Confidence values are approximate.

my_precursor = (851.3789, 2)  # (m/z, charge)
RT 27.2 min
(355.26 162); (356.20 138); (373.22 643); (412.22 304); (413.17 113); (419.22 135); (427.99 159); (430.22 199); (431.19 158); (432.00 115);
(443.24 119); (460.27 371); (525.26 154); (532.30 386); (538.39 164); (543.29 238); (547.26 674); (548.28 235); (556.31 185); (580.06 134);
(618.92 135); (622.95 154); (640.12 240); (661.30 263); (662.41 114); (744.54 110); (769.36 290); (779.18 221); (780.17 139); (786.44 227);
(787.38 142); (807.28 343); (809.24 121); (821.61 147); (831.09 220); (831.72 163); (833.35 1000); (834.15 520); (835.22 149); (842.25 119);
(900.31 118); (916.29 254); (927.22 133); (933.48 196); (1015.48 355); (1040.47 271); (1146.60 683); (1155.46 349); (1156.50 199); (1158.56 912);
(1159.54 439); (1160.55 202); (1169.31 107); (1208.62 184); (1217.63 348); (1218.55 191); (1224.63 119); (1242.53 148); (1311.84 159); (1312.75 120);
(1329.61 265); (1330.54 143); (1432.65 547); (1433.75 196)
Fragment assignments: 373.22 = y3 +PEK | 460.27 = y4 +S | 547.26 = y5 +S | 769.36 = y7 +C(+47.98)A | 916.29 = y8 +M(+15.99) | 1015.48 = y9 +V | 1146.60 = y10 +M | 1217.63 = y11 +A | 1432.65 = y13 +SQ | 556.31 = b6 | 786.44 = b8 +MV | 933.48 = b9 +M(+15.99) | 1155.46 = b11 +C(+47.98)A | 1242.53 = b12 +S | 1329.61 = b13 +S | 355.26 = y3-H2O | 443.24 = y4-NH3 | 538.39 = b6-H2O | 1224.63 = b12-H2O | 548.28 = y5 M+1 | 787.38 = b8 M+1 | 1156.50 = b11 M+1 | 1218.55 = y11 M+1 | 1330.54 = b13 M+1 | 1433.75 = y13 M+1
Putative peptide: GVLSQAMVM(+15.99)C(+47.98)ASSPEK (0.90)
Modifications: oxidation on M9 and trioxidation on C10 | Monoisotopic mass: 1700.7419 Da | Mass error: +0.8 ppm | From protein: Aminoacyl tRNA synthase complex-interacting multifunctional protein 1 (AIMP1, Q12904) | Protein positions: 220-235 | Protein's organism: Homo sapiens | Measured neutral mass: 1700.743 Da

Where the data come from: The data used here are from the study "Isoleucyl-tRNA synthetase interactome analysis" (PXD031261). Sample: Homo sapiens. Experimental condition: strain: HEK293T; material: cells; extract: anti-Flag affinity purification eluate, in-gel tryptic digest. Protein cleavage by trypsin. Instrument: Orbitrap Fusion Lumos (fragmentation by CID). Fragments were measured at unit resolution, so match them within 0.5 m/z.